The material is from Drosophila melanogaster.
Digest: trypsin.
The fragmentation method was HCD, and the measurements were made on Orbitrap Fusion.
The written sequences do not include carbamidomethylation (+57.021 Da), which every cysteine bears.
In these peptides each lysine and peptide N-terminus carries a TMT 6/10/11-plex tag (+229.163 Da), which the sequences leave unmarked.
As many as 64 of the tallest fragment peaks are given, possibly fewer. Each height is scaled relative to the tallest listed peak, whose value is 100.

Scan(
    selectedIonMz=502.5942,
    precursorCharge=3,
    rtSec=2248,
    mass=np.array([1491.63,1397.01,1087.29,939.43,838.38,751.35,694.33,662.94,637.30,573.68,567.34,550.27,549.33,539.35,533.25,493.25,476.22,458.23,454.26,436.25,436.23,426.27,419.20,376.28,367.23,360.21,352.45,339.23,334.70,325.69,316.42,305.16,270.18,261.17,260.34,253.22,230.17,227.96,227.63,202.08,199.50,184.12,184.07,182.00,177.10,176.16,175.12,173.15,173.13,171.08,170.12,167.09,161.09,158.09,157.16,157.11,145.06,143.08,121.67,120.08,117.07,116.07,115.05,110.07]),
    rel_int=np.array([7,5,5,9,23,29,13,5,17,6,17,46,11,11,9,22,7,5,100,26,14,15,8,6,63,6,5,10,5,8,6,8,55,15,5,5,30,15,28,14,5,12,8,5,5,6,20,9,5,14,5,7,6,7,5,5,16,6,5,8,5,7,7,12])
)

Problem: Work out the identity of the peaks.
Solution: immonium H = 110.07, int GG = 115.05, int SG-28 = 117.07, immonium F = 120.08, int SG = 145.06, y1-18 = 157.11, y1-17 = 158.09, y1 = 175.12, int SGG-18 = 184.07, b1(2+) = 184.12, int SGG = 202.08, b2(2+) = 227.63, whole tag = 230.17, y2-17 = 305.16, b4-18(2+) = 325.69, b4(2+) = 334.70, a1 = 339.23, b1 = 367.23, y4-17 = 419.20, a2 = 426.27, y4 = 436.23, b2-18 = 436.25, b2 = 454.26, y5-17 = 476.22, y5 = 493.25, y6-17 = 533.25, a3 = 539.35, b3-18 = 549.33, y6 = 550.27, b3 = 567.34, y7 = 637.30, y8 = 694.33, y9 = 751.35, y10 = 838.38, y11 = 939.43

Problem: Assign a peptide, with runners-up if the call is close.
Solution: HSITSGGSGGGGFR
ID confidence: confident

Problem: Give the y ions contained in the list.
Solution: y1, y4, y5, y6, y7, y8, y9, y10 and y11.

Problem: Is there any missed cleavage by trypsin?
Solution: No site was missed.